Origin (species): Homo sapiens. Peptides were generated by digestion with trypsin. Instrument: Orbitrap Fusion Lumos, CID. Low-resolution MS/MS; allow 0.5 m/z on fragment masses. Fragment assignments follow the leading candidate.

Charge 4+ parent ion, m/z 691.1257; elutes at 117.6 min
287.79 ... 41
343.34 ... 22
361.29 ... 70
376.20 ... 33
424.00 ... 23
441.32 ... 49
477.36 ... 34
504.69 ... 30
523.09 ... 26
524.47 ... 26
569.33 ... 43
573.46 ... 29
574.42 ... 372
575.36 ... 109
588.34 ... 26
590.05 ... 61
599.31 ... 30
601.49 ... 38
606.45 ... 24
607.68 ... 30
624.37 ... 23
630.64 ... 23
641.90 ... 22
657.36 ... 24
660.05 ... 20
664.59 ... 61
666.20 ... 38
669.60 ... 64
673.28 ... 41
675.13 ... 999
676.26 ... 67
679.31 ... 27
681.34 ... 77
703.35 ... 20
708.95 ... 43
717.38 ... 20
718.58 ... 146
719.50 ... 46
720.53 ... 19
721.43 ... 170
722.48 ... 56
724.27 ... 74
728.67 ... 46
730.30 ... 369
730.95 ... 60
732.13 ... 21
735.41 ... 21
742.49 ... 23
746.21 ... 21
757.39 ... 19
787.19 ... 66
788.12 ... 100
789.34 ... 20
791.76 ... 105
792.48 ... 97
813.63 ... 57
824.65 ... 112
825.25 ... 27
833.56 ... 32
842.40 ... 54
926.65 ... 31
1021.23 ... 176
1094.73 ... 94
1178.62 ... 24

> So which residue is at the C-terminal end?
K, lysine.

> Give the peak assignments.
{"376.20": "y1 +K[TMT6plex]", "477.36": "y2 +T", "574.42": "y3 +P", "721.43": "y4 +F", "792.48": "y9 2+", "599.31": "b3 +[TMT6plex]-QIQ", "1178.62": "b8", "718.58": "b10 2+ +QE", "791.76": "b11 2+ +F", "842.40": "b12 2+ +T", "1021.23": "b13 2+ +K[TMT6plex]", "1094.73": "b14 2+ +F", "575.36": "y3 M+1", "722.48": "y4 M+1"}

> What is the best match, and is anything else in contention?
[TMT6plex]-QIQFADDMQEFTK[TMT6plex]FPTK[TMT6plex]
Estimated probability: 0.99

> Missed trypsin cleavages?
1 left uncut: after K13.